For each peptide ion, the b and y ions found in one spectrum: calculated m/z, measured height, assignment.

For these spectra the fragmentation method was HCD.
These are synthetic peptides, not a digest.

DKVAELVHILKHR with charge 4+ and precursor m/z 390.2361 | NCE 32
[156.593:15.0] y2(2+) / [175.119:43.0] y1 /
[244.129:15.0] b2 / [268.505:13.0] y6(3+) /
[277.182:4.0] y4(2+) / [301.528:3.0] y7(3+) /
[312.178:34.0] y2 / [333.724:9.0] y5(2+) /
[339.222:2.0] y8(3+) / [343.198:14.0] b3 /
[402.254:100.0] y6(2+) / [405.916:3.0] y10(3+) /
[414.235:12.0] b4 / [440.273:27.0] y3 /
[446.748:5.0] b8(2+) / [451.788:35.0] y7(2+) /
[503.290:1.0] b9(2+) / [508.330:26.0] y8(2+) /
[543.277:14.0] b5 / [553.357:67.0] y4 /
[572.851:21.0] y9(2+) / [608.370:33.0] y10(2+) /
[656.361:8.0] b6 / [666.441:48.0] y5 /
[755.430:3.0] b7 / [803.500:21.0] y6 /
[892.489:1.0] b8 / [902.568:3.0] y7

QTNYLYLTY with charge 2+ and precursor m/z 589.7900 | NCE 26
[182.081:100.0] y1 / [283.129:90.0] y2 /
[396.213:7.0] y3 / [507.220:6.0] b4 /
[559.276:5.0] y4 / [620.304:22.0] b5 /
[783.367:54.0] b6 / [896.451:15.0] b7 /
[997.499:9.0] b8

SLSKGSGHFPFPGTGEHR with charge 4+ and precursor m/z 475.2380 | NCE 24
[156.593:3.2] y2(2+) / [175.119:6.3] y1 /
[201.123:22.2] b2 / [249.625:14.3] y4(2+) /
[288.155:3.2] b3 / [300.148:15.9] y5(2+) /
[312.178:14.3] y2 / [333.167:11.1] y9(3+) /
[333.507:4.8] b10(3+) / [377.186:55.6] y7(2+) /
[377.696:100.0] b8(2+) / [382.189:11.1] y10(3+) /
[382.529:3.2] b11(3+) / [427.876:3.2] y11(3+) /
[433.888:3.2] b13(3+) / [441.220:7.9] y3 /
[450.720:12.7] y8(2+) / [451.230:81.0] b9(2+) /
[467.570:1.6] b14(3+) / [494.901:7.9] y14(3+) /
[498.242:38.1] y4 / [499.246:87.3] y9(2+) /
[499.756:47.6] b10(2+) / [537.599:4.8] y15(3+) /
[566.610:42.8] y16(3+) / [572.780:25.4] y10(2+) /
[573.291:69.8] b11(2+) / [599.290:19.0] y5 /
[604.304:4.8] y17(3+) / [617.325:4.8] b7 /
[641.310:3.2] y11(2+) / [650.328:36.5] b13(2+) /
[656.311:25.4] y6 / [700.852:4.8] b14(2+) /
[729.362:4.8] b15(2+) / [741.847:4.8] y14(2+) /
[753.364:54.0] y7 / [754.384:49.2] b8 /
[793.884:3.2] b16(2+) / [900.432:1.6] y8 /
[901.453:6.3] b9

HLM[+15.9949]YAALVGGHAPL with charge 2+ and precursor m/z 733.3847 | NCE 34
[132.102:2.0] y1 / [229.155:100.0] y2 /
[251.150:70.0] b2 / [300.192:14.0] y3 /
[398.186:10.0] b3 / [408.707:3.0] b7(2+) /
[437.251:3.0] y4 / [458.241:6.0] b8(2+) /
[486.752:5.0] b9(2+) / [494.272:2.0] y5 /
[515.263:2.0] b10(2+) / [551.294:8.0] y6 /
[561.249:6.0] b4 / [583.792:63.0] b11(2+) /
[619.311:22.0] b12(2+) / [632.286:13.0] b5 /
[703.323:28.0] b6 / [816.407:34.0] b7 /
[834.483:3.0] y9 / [905.520:4.0] y10 /
[915.476:26.0] b8 / [972.497:10.0] b9 /
[1029.519:61.0] b10 / [1068.584:2.0] y11 /
[1166.578:7.0] b11 / [1215.619:5.0] y12 /
[1237.615:6.0] b12

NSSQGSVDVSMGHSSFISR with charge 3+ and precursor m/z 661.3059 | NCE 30
[175.119:9.8] y1 / [202.082:41.5] b2 /
[262.151:3.7] y2 / [289.114:3.7] b3 /
[417.217:3.7] y7(2+) / [445.728:4.9] y8(2+) /
[511.248:7.3] y9(2+) / [554.764:14.6] y10(2+) /
[604.298:25.6] y11(2+) / [609.336:12.2] y5 /
[661.812:68.3] y12(2+) / [696.367:18.3] y6 /
[711.346:24.4] y13(2+) / [754.862:24.4] y14(2+) /
[783.372:100.0] y15(2+) / [833.426:17.1] y7 /
[847.402:18.3] y16(2+) / [890.448:32.9] y8 /
[890.918:34.2] y17(2+) / [1021.488:25.6] y9 /
[1108.520:42.7] y10 / [1207.589:4.9] y11 /
[1322.616:11.0] y12

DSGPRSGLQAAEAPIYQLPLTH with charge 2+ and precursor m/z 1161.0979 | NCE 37
[156.077:100.0] y1 / [257.124:79.0] y2 /
[370.208:8.0] y3 / [467.261:69.0] y4 /
[513.242:3.0] b5 / [520.760:13.0] b11(2+) /
[580.345:9.0] y5 / [585.281:20.0] b12(2+) /
[620.799:15.0] b13(2+) / [669.326:5.0] b14(2+) /
[770.379:3.0] b8 / [898.438:8.0] b9 /
[969.475:6.0] b10 / [1040.512:8.0] b11 /
[1169.555:25.0] b12 / [1240.592:33.0] b13 /
[1450.729:6.0] b15

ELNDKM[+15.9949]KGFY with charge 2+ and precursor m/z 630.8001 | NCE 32
[182.081:100.0] y1 / [243.134:70.0] b2 /
[329.150:55.0] y2 / [395.202:14.0] y6(2+) /
[452.715:14.0] y7(2+) / [466.729:12.0] b8(2+) /
[472.204:12.0] b4 / [509.737:65.0] y8(2+) /
[514.266:52.0] y4 / [540.263:39.0] b9(2+) /
[566.279:41.0] y9(2+) / [661.301:32.0] y5 /
[747.334:15.0] b6 / [789.396:32.0] y6 /
[875.429:13.0] b7 / [904.423:34.0] y7 /
[932.451:17.0] b8 / [1018.466:50.0] y8

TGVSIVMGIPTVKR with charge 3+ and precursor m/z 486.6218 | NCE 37
[159.076:18.0] b2 / [175.119:18.0] y1 /
[258.145:6.0] b3 / [300.695:19.0] y5(2+) /
[303.214:3.0] y2 / [345.177:3.0] b4 /
[402.282:7.0] y3 / [451.268:4.0] y8(2+) /
[458.261:2.0] b5 / [500.802:1.0] y9(2+) /
[503.330:13.0] y4 / [557.329:2.0] b6 /
[600.383:100.0] y5 / [713.467:5.0] y6 /
[770.488:42.0] y7 / [901.529:36.0] y8 /
[1000.597:18.0] y9

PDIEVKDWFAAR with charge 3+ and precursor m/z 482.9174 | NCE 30
[175.119:18.0] y1 / [213.087:78.0] b2 /
[246.156:9.0] y2 / [317.193:50.0] y3 /
[326.171:23.0] b3 / [399.206:15.0] b7(2+) /
[447.235:32.0] y7(2+) / [455.214:35.0] b4 /
[464.262:81.0] y4 / [492.245:4.0] b8(2+) /
[496.769:31.0] y8(2+) / [554.282:12.0] b5 /
[561.291:23.0] y9(2+) / [617.833:49.0] y10(2+) /
[650.341:74.0] y5 / [675.346:84.0] y11(2+) /
[765.368:100.0] y6 / [797.404:7.0] b7 /
[893.463:44.0] y7 / [992.531:24.0] y8 /
[1121.574:11.0] y9

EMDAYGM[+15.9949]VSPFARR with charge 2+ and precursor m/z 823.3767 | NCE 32
[175.119:70.3] y1 / [261.090:8.1] b2 /
[331.220:5.4] y2 / [376.117:24.3] b3 /
[447.154:21.6] b4 / [490.261:8.1] y8(2+) /
[518.771:8.1] y9(2+) / [610.218:8.1] b5 /
[635.822:100.0] y11(2+) / [646.378:18.9] y5 /
[693.335:13.5] y12(2+) / [733.410:18.9] y6 /
[758.855:21.6] y13(2+) / [832.479:10.8] y7 /
[979.514:5.4] y8 / [1036.536:8.1] y9 /
[1516.703:13.5] y13

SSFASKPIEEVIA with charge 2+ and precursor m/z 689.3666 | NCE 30
[175.071:8.0] b2 / [203.139:69.0] y2 /
[302.207:3.0] y3 / [322.140:14.0] b3 /
[393.177:17.0] b4 / [474.245:7.0] b9(2+) /
[480.209:9.0] b5 / [538.767:36.0] b10(2+) /
[588.301:5.0] b11(2+) / [608.304:10.0] b6 /
[644.843:2.0] b12(2+) / [705.357:2.0] b7 /
[770.429:2.0] y7 / [818.441:7.0] b8 /
[898.524:2.0] y8 / [947.483:15.0] b9 /
[985.556:3.0] y9 / [1056.594:2.0] y10 /
[1076.526:100.0] b10 / [1175.594:76.0] b11

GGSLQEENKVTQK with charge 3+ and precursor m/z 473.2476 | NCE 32
[115.050:25.6] b2 / [147.113:30.8] y1 /
[202.082:30.8] b3 / [275.171:12.8] y2 /
[302.195:5.1] y5(2+) / [315.166:5.1] b4 /
[359.216:20.5] y6(2+) / [376.219:59.0] y3 /
[423.738:10.3] y7(2+) / [475.287:41.0] y4 /
[488.259:46.1] y8(2+) / [552.288:100.0] y9(2+) /
[603.382:15.4] y5 / [608.830:64.1] y10(2+) /
[652.346:38.5] y11(2+) / [717.425:17.9] y6 /
[846.468:23.1] y7 / [975.511:30.8] y8 /
[1103.569:5.1] y9